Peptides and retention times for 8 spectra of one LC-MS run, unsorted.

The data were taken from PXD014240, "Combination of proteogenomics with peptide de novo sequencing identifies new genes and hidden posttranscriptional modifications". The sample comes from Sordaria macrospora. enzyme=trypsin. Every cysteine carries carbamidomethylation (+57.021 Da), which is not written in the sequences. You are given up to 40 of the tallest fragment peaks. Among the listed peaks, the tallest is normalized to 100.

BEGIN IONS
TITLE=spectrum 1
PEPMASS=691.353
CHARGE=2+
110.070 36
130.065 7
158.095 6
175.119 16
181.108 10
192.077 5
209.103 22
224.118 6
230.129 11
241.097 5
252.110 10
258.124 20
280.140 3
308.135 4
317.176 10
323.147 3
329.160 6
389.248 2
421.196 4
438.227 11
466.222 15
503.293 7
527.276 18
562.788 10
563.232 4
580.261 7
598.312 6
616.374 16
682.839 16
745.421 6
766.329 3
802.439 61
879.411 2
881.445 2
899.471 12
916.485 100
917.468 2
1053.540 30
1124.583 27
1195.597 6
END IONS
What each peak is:
mz,ion
175.119,y1 +R
389.248,y3 +TL
503.293,y4 +N
616.374,y5 +I
745.421,y6 +E
802.439,y7 +G
916.485,y8 +N
1053.540,y9 +H
527.276,y9^2
1124.583,y10 +A
562.788,y10^2
598.312,y11^2 +A
258.124,b2 +WA
329.160,b3 +A
466.222,b4 +H
580.261,b5 +N
766.329,b7 +GE
879.411,b8 +I
158.095,y1-NH3
563.232,b5-NH3
230.129,a2
438.227,a4
682.839,precursor-NH3^2
181.108,int(AH-CO)
209.103,int(AH)
252.110,int(HN)
280.140,int(AAH)
323.147,int(AHN)
110.070,immonium H
Peptide call: WAAHNGEINTLR (prob. 0.99)
RT (min): 21.6

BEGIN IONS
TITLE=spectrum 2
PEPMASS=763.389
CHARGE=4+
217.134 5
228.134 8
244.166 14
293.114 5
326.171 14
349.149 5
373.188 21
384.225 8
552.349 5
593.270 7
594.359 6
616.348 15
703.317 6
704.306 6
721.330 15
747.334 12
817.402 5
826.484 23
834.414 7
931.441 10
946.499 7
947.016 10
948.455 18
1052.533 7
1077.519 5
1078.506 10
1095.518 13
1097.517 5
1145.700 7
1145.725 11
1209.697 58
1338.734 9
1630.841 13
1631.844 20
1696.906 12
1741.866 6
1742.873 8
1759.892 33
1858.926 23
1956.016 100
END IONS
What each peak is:
mz,ion
244.166,y2 +PK
616.348,y5 +PM(ox)K
826.484,y7 +PL
1209.697,y11
1338.734,y12 +E
1630.841,y14 +YE
1759.892,y15 +E
1956.016,y17 +PV
349.149,b4
593.270,b6 +PF
721.330,b7 +Q
834.414,b8 +I
948.455,b9 +N
1095.518,b10 +F
552.349,y5-CH4SO
1145.700,y11-CH4SO
1741.866,y15-H2O
1742.873,y15-NH3
703.317,b7-H2O
704.306,b7-NH3
931.441,b9-NH3
1077.519,b10-H2O
1078.506,b10-NH3
228.134,int(IN)
293.114,int(EY)
326.171,int(PVE)
373.188,int(PFQ)
384.225,int(PGTK)
594.359,int(PGTKPL)
1631.844,y14 iso1
Peptide call: FGGSPFQINFPVEYEEPGTKPLPM(ox)KPK (prob. 0.99)
RT (min): 67.4

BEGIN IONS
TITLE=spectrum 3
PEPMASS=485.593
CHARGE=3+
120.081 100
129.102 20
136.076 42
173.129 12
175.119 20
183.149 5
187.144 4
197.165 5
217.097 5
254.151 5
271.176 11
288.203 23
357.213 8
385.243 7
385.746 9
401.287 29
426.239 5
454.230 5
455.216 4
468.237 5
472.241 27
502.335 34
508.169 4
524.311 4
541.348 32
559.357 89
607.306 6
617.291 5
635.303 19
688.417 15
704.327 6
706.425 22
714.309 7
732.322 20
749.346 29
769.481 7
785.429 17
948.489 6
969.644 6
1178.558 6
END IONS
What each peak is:
mz,ion
175.119,y1 +R
288.203,y2 +L
401.287,y3 +L
502.335,y4 +T
559.357,y5 +G
706.425,y6 +F
357.213,b3 +KID
472.241,b4 +D
635.303,b5 +Y
749.346,b6 +N
271.176,y2-NH3
541.348,y5-H2O
688.417,y6-H2O
454.230,b4-H2O
455.216,b4-NH3
617.291,b5-H2O
732.322,b6-NH3
607.306,a5
385.243,int(GTLL)
508.169,int(DDYN)
120.081,immonium F
136.076,immonium Y
Peptide call: KIDDYNFGTLLR (prob. 0.99)
RT (min): 55.8

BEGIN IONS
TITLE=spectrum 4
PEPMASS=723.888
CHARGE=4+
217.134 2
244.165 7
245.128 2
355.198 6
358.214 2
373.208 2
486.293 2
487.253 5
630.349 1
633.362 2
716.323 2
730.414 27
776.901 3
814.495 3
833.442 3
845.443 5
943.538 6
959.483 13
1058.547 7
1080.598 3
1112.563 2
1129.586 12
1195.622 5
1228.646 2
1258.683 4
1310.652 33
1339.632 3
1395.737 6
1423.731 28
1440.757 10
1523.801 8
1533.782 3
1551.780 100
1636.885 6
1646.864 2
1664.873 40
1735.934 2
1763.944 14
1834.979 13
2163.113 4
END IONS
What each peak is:
mz,ion
244.165,y2 +PK
373.208,y3 +E
486.293,y4 +I
633.362,y5 +F
730.414,y6 +P
845.443,y7 +D
959.483,y8 +N
1058.547,y9 +V
1129.586,y10 +A
1228.646,y11 +V
814.495,b7
943.538,b8 +E
1080.598,b9 +H
1195.622,b10 +D
1310.652,b11 +D
1423.731,b12 +I
1551.780,b13 +Q
1664.873,b14 +I
1763.944,b15 +V
1834.979,b16 +A
2163.113,b19 +VND
355.198,y3-H2O
1112.563,y10-NH3
1533.782,b13-H2O
1646.864,b14-H2O
1395.737,a12
1523.801,a13
1636.885,a14
217.134,int(PF-CO)
245.128,int(PF)
358.214,int(PFI)
487.253,int(PFIE)
Peptide call: IVFRNAIEHDDIQIVAVNDPFIEPK (prob. 0.99)
RT (min): 72.5

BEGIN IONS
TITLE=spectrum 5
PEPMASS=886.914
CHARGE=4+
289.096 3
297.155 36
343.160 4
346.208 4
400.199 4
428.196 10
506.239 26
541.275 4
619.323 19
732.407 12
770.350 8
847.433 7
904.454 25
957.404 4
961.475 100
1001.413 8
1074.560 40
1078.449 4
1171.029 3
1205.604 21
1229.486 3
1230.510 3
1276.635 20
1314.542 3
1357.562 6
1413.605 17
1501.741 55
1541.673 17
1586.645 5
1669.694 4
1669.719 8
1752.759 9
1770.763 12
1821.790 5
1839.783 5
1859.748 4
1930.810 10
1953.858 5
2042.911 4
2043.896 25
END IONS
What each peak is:
mz,ion
346.208,y3 +QAK
506.239,y4 +C
619.323,y5 +I
732.407,y6 +I
847.433,y7 +D
904.454,y8 +G
961.475,y9 +G
1074.560,y10 +L
1205.604,y11 +M
1276.635,y12 +A
1501.741,y14 +PQ
1001.413,b9
1314.542,b12 +PSE
1413.605,b13 +V
1541.673,b14 +Q
1669.719,b15 +Q
1770.763,b16 +T
1930.810,b17 +C
2043.896,b18 +I
1752.759,b16-H2O
289.096,int(CQ)
297.155,int(PQA)
343.160,int(LGGD)
428.196,int(PQAM)
Peptide call: AIADCGFEHPSEVQQTCIPQAMLGGDIICQAK (prob. 0.99)
RT (min): 72.8

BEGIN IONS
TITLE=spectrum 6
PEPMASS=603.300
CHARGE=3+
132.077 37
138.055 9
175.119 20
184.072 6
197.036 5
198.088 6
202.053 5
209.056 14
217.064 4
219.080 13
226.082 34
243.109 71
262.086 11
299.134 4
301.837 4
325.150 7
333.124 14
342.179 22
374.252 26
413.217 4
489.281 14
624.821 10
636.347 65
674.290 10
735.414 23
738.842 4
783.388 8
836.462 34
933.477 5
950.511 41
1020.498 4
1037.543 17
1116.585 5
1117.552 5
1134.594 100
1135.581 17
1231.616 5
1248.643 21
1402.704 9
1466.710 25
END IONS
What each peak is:
mz,ion
175.119,y1 +R
374.252,y3 +AK
489.281,y4 +D
636.347,y5 +F
735.414,y6 +V
836.462,y7 +T
950.511,y8 +N
1037.543,y9 +S
1134.594,y10 +P
1248.643,y11 +N
624.821,y11^2
1466.710,y13 +AM(ox)
783.388,y14^2 +V
243.109,b2 +NQ
342.179,b3 +V
413.217,b4 +A
674.290,b6 +M(ox)N
933.477,y8-NH3
1020.498,y9-NH3
1116.585,y10-H2O
1117.552,y10-NH3
1231.616,y11-NH3
1402.704,y13-CH4SO
226.082,b2-NH3
325.150,b3-NH3
219.080,int(AM(ox))
262.086,int(M(ox)N)
299.134,int(NPS)
333.124,int(AM(ox)N)
Peptide call: NQVAM(ox)NPSNTVFDAKR (prob. 0.99)
RT (min): 26.9

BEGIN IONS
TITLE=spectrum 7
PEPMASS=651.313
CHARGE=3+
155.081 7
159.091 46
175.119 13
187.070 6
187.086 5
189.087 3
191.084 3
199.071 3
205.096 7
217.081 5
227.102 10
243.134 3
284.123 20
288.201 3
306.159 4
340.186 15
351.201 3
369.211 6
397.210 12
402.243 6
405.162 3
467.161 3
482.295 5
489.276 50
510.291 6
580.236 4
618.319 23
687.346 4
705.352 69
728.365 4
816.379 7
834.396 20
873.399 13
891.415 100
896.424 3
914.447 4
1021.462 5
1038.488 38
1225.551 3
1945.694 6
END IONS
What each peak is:
mz,ion
175.119,y1 +R
288.201,y2 +I
402.243,y3 +N
489.276,y4 +S
618.319,y5 +E
705.352,y6 +S
834.396,y7 +E
891.415,y8 +G
1038.488,y9 +F
155.081,b2 +GP
284.123,b3 +E
397.210,b4 +L
510.291,b5 +L
728.365,b7 +SM
914.447,b8 +W
687.346,y6-H2O
816.379,y7-H2O
873.399,y8-H2O
1021.462,y9-NH3
896.424,b8-H2O
369.211,a4
482.295,a5
187.070,int(GE)
189.087,int(ES-CO)
199.071,int(ES-H2O)
205.096,int(FG)
217.081,int(ES)
227.102,int(PE)
243.134,int(EL)
340.186,int(PEL)
159.091,immonium W
Peptide call: GPELLSMWFGESESNIR (prob. 0.99)
RT (min): 88.9

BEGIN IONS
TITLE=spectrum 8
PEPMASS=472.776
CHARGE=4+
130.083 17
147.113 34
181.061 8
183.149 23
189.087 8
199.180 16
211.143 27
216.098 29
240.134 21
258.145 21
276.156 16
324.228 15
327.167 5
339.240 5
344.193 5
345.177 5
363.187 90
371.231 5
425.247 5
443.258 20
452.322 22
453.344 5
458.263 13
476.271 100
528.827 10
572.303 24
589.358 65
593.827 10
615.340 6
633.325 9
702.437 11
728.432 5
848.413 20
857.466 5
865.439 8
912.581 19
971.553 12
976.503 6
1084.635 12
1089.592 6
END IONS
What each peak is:
mz,ion
147.113,y1 +K
276.156,y2 +E
363.187,y3 +S
476.271,y4 +L
589.358,y5 +L
702.437,y6 +I
912.581,y8 +PL
216.098,b2 +SQ
344.193,b3 +K
443.258,b4 +V
572.303,b5 +E
848.413,b7 +FE
976.503,b8 +K
593.827,b10^2 +PL
258.145,y2-H2O
345.177,y3-H2O
458.263,y4-H2O
327.167,b3-NH3
425.247,b4-H2O
183.149,int(PL-CO)
211.143,int(PL)
324.228,int(PLI)
339.240,int(KPL)
452.322,int(KPLI)
453.344,int(LILL)
Peptide call: SQKVEFEKPLILLSEK (prob. 0.99)
RT (min): 50.5